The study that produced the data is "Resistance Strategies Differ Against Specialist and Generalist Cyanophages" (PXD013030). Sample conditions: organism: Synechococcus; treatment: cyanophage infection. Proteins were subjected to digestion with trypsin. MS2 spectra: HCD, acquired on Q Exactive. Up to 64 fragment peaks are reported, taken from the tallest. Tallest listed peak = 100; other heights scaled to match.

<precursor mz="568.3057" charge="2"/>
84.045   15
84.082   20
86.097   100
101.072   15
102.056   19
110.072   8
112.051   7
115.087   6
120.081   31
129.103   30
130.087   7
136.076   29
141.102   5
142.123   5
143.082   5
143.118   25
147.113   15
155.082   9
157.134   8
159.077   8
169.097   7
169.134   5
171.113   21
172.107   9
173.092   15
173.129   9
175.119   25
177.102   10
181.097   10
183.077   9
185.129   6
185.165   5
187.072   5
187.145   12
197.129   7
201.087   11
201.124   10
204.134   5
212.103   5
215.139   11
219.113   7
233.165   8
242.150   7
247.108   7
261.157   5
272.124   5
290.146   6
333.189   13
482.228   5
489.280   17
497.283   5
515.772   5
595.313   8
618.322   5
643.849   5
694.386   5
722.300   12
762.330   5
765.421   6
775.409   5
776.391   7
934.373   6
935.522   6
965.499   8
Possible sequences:
1. VAAEAVLSM[+15.9949]TK - 99%
Modifications: oxidation on M9
Chemical formula: C48H86N12O17S
Monoisotopic mass: 1134.5955 Da
Error: +1.2 ppm
Explained intensity: 40%
Cleavages seen: 7 of 10
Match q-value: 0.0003
Precursor neutral mass: 1134.597 Da
Order not fixed by the main ion series: V1-A2, S8-T10
Annotation: 147.113 -> y1, 482.228 -> y4, 595.313 -> y5, 694.386 -> y6, 765.421 -> y7, 965.499 -> y9, 171.113 -> b2, 242.150 -> b3, 129.103 -> y1-H2O, 130.087 -> y1-NH3, 143.118 -> a2, 272.124 -> internal-AAE, 84.045 -> imm E-H2O, 84.082 -> imm K-NH3, 86.097 -> imm L/I, 102.056 -> imm E